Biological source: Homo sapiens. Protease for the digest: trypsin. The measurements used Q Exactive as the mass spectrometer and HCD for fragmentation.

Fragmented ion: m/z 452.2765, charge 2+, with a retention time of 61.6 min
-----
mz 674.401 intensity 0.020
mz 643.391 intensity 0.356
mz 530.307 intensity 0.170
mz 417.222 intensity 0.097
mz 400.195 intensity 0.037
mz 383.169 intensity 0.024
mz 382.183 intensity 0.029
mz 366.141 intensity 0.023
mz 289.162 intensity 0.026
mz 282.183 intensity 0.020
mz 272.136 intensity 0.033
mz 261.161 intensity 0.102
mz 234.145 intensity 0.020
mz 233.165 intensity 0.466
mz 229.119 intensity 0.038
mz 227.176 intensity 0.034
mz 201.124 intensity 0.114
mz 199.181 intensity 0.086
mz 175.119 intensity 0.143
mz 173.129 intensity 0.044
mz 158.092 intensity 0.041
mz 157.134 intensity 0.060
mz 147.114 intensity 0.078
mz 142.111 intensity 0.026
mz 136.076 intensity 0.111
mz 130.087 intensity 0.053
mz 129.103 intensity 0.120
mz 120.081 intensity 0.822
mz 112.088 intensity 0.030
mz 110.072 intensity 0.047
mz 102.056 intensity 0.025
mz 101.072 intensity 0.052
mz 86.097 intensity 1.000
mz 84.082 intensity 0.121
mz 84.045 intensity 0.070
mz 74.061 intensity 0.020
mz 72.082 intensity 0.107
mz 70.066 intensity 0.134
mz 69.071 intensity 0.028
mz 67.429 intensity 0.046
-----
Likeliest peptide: FILIQNR (99%)
Calculated monoisotopic mass: 902.5338 Da | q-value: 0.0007 | Taxon: Homo sapiens | Observed mass: 902.538 Da
Marked peaks:
175.119  y1
289.162  y2
417.222  y3
530.307  y4
643.391  y5
261.161  b2
158.092  y1-NH3
272.136  y2-NH3
400.195  y3-NH3
233.165  a2
199.181  internal-IL-CO
227.176  internal-IL
84.045  imm Q-NH3
86.097  imm L/I
101.072  imm Q
112.088  imm R-NH3
120.081  imm F